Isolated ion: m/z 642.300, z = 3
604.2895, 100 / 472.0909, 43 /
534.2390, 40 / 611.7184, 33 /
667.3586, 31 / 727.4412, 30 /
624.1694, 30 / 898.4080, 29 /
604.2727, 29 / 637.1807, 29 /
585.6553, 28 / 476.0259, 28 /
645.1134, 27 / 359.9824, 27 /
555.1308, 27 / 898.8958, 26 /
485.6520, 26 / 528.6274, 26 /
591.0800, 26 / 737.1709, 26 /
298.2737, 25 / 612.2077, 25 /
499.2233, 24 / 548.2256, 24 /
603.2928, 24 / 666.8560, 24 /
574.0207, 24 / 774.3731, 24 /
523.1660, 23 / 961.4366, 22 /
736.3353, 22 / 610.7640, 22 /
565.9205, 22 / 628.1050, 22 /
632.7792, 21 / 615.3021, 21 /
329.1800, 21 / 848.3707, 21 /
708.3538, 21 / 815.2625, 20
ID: KTPESSFYLHMPESSGK (60%)
Measured neutral mass: 1923.878 Da
Ions assigned: 604.29: y6 | 898.90: y16 2+ | 774.37: b13 2+

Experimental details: Conditions of this sample: organism: Macaca fascicularis; material: sperm. Protease used: trypsin. Recorded on timsTOF Pro.